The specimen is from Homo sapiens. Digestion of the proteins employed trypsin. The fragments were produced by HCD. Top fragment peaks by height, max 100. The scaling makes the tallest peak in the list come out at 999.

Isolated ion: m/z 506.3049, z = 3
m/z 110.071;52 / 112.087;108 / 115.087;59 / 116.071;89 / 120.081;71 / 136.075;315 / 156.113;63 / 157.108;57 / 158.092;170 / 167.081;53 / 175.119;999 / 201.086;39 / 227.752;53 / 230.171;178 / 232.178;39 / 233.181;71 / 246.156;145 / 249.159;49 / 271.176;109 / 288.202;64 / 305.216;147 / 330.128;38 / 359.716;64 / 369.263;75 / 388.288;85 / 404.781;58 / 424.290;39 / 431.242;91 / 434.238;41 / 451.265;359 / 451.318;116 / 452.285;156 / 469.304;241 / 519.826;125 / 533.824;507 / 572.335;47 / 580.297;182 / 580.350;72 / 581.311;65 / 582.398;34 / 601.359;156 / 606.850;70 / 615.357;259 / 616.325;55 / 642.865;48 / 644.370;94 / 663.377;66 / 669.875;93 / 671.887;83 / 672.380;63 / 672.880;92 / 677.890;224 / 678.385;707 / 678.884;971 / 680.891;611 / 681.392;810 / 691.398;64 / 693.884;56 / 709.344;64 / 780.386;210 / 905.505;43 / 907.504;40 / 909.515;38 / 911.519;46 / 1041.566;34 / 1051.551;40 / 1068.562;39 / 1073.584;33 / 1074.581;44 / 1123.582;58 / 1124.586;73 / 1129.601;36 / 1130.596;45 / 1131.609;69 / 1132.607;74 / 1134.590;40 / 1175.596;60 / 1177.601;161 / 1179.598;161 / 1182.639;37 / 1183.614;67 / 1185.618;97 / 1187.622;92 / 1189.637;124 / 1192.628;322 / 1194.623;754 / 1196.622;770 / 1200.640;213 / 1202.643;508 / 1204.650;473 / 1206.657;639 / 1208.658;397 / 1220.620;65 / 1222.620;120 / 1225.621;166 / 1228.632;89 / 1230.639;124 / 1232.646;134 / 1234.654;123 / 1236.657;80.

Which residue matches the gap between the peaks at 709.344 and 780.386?
Observed difference: 71.042. Matching residue: alanine (A). Residue mass: 71.037.

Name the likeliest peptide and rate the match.
#1 [TMTpro]-K[TMTpro]AEEYLR: 99%

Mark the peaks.
y(1) at 175.119, b(4) 2+ at 533.824, y(3) at 451.265, immonium Y at 136.075, b(5) 2+ at 615.357, b(3) 2+ at 469.304, y(6) at 780.386, y(1)-NH3 at 158.092, whole tag at 305.216, y(2)-NH3 at 271.176, immonium R-NH3 at 112.087, b(6) 2+ at 671.887, b(1) 2+ at 369.263, b(5)-NH3 2+ at 606.850, b(6)-NH3 2+ at 663.377, y(2) at 288.202, y(5) at 709.344, b(2) 2+ at 404.781, y(1)-H2O at 157.108, y(3)-NH3 at 434.238, AEE internal at 330.128

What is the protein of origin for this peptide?
Origin recognition complex subunit 6 (ORC6, Q9Y5N6), residues 23 to 29.